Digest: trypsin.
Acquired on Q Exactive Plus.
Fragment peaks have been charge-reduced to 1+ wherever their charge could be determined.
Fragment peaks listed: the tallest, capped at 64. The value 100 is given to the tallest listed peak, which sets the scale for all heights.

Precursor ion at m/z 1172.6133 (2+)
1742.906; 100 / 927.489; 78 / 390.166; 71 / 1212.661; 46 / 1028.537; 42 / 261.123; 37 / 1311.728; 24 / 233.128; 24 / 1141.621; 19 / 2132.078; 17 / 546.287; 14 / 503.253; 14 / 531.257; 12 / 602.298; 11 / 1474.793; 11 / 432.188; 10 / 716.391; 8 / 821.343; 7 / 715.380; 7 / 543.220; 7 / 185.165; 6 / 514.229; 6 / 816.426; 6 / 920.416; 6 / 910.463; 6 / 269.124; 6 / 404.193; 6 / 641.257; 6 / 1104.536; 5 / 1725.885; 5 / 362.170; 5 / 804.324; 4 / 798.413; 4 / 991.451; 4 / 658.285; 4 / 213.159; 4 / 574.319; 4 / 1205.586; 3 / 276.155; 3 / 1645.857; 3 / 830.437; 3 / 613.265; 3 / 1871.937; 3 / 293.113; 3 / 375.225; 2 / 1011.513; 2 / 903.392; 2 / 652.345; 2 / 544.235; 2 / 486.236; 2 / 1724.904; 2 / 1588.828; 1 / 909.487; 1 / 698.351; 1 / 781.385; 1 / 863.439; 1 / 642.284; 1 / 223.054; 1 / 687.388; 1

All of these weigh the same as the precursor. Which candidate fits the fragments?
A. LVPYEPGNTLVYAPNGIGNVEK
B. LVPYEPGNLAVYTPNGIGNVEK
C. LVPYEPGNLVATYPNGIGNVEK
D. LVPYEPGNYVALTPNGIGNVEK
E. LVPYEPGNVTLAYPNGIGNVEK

Best fit: D
Number of matched b and y ions: 14 for A, 14 for B, 13 for C, 17 for D and 13 for E.

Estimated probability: 0.99
Marked peaks:
185.165 → a_2
213.159 → b_2
233.128 → int(PY-CO)
261.123 → int(PY)
269.124 → int(PGN)
276.155 → y_2
293.113 → int(YE)
375.225 → y_3
390.166 → int(PYE)
432.188 → int(PGNY)
531.257 → int(PGNYV)
546.287 → y_5
602.298 → int(PGNYVA)
658.285 → int(PYEPGN)
716.391 → y_7
830.437 → y_8
863.439 → y_17-NH3^2+
909.487 → y_9-H2O
910.463 → y_9-NH3
927.489 → y_9
1011.513 → y_10-NH3
1028.537 → y_10
1141.621 → y_11
1212.661 → y_12
1311.728 → y_13
1474.793 → y_14
1588.828 → y_15
1645.857 → y_16
1724.904 → y_17-H2O
1725.885 → y_17-NH3
1742.906 → y_17
1871.937 → y_18
2132.078 → y_20